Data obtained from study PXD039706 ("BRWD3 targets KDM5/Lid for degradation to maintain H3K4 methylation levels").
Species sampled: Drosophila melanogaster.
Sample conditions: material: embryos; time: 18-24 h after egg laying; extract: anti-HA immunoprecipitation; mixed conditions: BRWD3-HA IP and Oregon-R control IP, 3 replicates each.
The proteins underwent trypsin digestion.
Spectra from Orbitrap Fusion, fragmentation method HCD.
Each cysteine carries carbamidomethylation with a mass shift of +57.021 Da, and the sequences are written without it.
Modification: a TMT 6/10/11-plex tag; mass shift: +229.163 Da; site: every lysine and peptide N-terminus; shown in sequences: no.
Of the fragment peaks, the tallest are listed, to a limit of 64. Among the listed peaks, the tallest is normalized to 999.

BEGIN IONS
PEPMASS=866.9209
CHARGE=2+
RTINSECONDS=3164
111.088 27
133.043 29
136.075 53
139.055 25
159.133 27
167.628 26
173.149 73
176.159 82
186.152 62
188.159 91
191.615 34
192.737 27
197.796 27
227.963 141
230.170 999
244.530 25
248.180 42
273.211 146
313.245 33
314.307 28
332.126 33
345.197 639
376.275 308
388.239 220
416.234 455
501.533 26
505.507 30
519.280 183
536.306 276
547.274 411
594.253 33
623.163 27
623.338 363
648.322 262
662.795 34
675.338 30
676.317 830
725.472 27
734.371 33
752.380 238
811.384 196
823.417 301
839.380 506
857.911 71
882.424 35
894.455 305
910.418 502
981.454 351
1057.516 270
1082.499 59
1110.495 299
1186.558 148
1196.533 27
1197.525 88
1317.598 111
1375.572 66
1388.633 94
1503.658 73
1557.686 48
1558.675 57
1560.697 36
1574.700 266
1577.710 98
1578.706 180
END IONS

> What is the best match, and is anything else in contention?
DAMEYAAESCK [0.99]

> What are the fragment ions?
intact tag 230.17
b4+ 676.32
b1+ 345.20
b5+ 839.38
b6+ 910.42
b2+ 416.23
b3+ 547.27
y3+ 623.34
b7+ 981.45
y1+ 376.28
y6+ 894.46
y5+ 823.42
b8+ 1110.50
y2+ 536.31
y7+ 1057.52
a4+ 648.32
y4+ 752.38
a2+ 388.24
a5+ 811.38
a3+ 519.28
y8+ 1186.56
y9+ 1317.60
y10+ 1388.63
b9+ 1197.53
p-H2O++ 857.91
a8+ 1082.50
imm(Y) 136.08
a6+ 882.42
y4-H2O+ 734.37
int. AME 332.13
imm(C(cam)) 133.04

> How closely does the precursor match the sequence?
theoretical_mz=866.9180; error=+3.4 ppm.

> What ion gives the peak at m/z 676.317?
m/z 676.317 corresponds to b4+, i.e. the first 4 residues (DAME), charge 1+.

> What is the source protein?
Clathrin heavy chain (Chc, P29742), residues 1537 to 1547.